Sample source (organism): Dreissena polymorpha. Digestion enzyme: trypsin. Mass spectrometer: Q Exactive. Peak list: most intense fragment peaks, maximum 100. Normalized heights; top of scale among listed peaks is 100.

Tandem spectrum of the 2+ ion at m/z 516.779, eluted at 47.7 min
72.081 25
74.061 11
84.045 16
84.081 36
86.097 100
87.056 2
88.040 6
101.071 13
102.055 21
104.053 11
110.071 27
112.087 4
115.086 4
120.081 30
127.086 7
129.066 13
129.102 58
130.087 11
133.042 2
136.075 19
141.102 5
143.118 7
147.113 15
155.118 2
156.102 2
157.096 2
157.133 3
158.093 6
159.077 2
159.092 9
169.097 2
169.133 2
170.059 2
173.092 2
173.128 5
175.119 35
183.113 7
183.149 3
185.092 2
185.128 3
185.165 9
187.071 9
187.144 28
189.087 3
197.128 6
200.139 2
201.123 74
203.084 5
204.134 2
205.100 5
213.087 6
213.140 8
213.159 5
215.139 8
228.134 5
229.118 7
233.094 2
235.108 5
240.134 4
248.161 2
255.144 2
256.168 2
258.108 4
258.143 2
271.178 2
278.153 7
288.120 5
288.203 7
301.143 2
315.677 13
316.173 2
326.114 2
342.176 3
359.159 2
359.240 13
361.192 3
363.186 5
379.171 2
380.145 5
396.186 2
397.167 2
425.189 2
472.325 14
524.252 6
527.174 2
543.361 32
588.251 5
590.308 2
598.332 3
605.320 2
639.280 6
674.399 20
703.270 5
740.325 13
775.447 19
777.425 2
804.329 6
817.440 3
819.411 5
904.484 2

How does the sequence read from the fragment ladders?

Neutral precursor mass: 1031.543 Da, from m/z 516.779 at charge 2+.

Beginning at water plus a proton (19.018), read the y ions from the C-terminus:
y1 175.119: +156.101 = R
y2 288.203: +113.084 = L/I
y3 359.240: +71.037 = A
y4 472.325: +113.085 = L/I
y5 543.361: +71.036 = A
y6 674.399: +131.038 = M
y7 775.447: +101.048 = T
y8 904.484: +129.037 = E
Final y -> MH+: 128.07 = tentatively Q, or A + G, order unknown

In the b series, reading runs from the N-terminus and begins at a proton (1.007):
b ion 129.066: +128.059 = tentatively Q, or A + G, order unknown
b ion 258.108: +129.042 = E
b ion 359.159: +101.051 = T

Together the steps give <128.059>ETMALALR, with each open stretch written as its mass. Each L may be isoleucine.

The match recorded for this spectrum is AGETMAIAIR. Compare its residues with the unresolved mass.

128.059 = AG (calculated 128.059)
Total: 1031.543 Da calculated, 1031.543 Da from the precursor.

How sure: confident
Peaks accounted for: 86.10 [L/I immonium]; 175.12 [y_1]; 543.36 [y_5]; 102.06 [E immonium]; 674.40 [y_6]; 775.45 [y_7]; 84.05 [E-18 immonium]; 472.33 [y_4]; 129.07 [b_2]; 359.24 [y_3]; 101.07 [a_2]; 74.06 [T immonium]; 104.05 [M immonium]; 288.20 [y_2]; 158.09 [y_1-17]; 288.12 [int. GET]; 258.11 [b_3]; 112.09 [R-17 immonium]; 904.48 [y_8]; 359.16 [b_4]; 271.18 [y_2-17]